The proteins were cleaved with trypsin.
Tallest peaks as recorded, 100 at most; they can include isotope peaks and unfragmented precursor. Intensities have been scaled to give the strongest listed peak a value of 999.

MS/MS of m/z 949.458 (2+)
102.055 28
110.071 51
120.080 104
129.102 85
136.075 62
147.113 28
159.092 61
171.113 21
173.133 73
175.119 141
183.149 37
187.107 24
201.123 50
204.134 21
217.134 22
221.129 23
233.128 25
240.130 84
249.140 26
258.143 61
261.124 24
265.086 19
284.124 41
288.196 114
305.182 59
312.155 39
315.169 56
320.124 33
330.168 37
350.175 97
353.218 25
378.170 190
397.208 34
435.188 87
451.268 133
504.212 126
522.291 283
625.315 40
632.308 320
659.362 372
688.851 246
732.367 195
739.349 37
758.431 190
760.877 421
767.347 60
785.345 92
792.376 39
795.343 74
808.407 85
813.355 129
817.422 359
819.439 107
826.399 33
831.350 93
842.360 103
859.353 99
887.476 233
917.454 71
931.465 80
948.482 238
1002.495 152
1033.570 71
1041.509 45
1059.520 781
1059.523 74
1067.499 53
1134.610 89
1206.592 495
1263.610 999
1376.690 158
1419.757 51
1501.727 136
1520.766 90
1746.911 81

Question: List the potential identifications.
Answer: C(+47.98)LLGSLGFGDEVHAYLR 90%

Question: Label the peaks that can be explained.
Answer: 1263.610 y11+, 1206.592 y10+, 760.877 y14++, 659.362 y5+, 817.422 y15++, 632.308 y11++, 688.851 y12++, 887.476 y7+, 732.367 y13++, 378.170 b3+, 758.431 y6+, 1376.690 y12+, 1002.495 y8+, 175.119 y1+, 451.268 y3+, 504.212 b5-H2O+, 120.080 immonium F, 350.175 a3+, 1520.766 y14+, 435.188 b4+, 808.407 y15-H2O++, 1746.911 y16+, 1059.523 y9+, 136.075 immonium Y, 258.143 internal LGS, 315.169 internal GSLG, 110.071 immonium H, 201.123 internal SL, 1041.509 y9-H2O+, 320.124 internal FGD, 102.055 immonium E, 171.113 internal LG, 265.086 b2+

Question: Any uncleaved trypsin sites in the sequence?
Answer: It has none.

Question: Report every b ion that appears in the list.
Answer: b2, b3 and b4.